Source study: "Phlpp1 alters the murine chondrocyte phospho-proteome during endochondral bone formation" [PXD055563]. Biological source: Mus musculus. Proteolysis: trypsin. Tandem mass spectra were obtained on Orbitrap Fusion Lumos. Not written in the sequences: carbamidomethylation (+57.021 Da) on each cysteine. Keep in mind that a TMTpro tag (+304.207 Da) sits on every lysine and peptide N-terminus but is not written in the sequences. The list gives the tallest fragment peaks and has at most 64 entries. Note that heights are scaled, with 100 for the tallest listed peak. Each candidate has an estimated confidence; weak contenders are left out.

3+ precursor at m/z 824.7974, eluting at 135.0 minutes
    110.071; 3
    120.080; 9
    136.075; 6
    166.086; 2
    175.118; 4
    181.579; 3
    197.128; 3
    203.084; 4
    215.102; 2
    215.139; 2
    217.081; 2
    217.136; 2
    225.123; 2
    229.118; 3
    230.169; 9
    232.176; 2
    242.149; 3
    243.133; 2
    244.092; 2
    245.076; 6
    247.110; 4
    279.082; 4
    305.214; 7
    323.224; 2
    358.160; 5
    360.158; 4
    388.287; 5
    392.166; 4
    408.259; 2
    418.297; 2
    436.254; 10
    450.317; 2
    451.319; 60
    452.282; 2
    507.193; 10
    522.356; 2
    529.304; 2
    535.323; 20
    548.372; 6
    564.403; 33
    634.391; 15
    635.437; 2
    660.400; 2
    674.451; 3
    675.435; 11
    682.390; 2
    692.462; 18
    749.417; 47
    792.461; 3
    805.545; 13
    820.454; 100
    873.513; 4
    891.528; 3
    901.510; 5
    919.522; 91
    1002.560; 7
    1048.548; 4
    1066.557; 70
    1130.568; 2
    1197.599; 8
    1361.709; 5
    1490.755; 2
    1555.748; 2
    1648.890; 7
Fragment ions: [(451.319, "y1 +K"), (564.403, "y2 +L"), (692.462, "y3 +Q"), (805.545, "y4 +L"), (436.254, "b1 +M"), (535.323, "b2 +V"), (634.391, "b3 +V"), (749.417, "b4 +D"), (820.454, "b5 +A"), (919.522, "b6 +V"), (1066.557, "b7 +M(ox)"), (1197.599, "b8 +M"), (674.451, "y3-H2O"), (675.435, "y3-NH3"), (901.510, "b6-H2O"), (1002.560, "b7-CH4SO"), (1048.548, "b7-H2O"), (1361.709, "b10-CH4SO"), (1490.755, "b11-CH4SO"), (408.259, "a1"), (792.461, "a5"), (891.528, "a6"), (215.102, "VD internal"), (215.139, "EL-CO internal"), (217.081, "DE-CO internal"), (225.123, "EL-H2O internal"), (229.118, "LD internal"), (242.149, "LQ internal"), (243.133, "EL internal"), (245.076, "DE internal"), (247.110, "VM(ox) internal"), (279.082, "M(ox)M internal"), (358.160, "LDE internal"), (360.158, "MLD internal"), (392.166, "M(ox)ML internal"), (507.193, "M(ox)MLD internal"), (305.214, "intact tag")]
Possible identities: {"MVVDAVM(ox)MLDELLQLK": "confident, 98%"}
PTMs: oxidation on M7; Formula: C97[13C]14H192N20[15N]4O31S3; Theoretical neutral mass: 2471.3699 Da; Precursor error: +0.2 ppm; Matched intensity: 87%; Cleavages seen: 12 of 15; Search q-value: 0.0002; Source protein: T-complex protein 1 subunit eta (Cct7, P80313); Species: Mus musculus; Residues the ladder does not order: L9-L12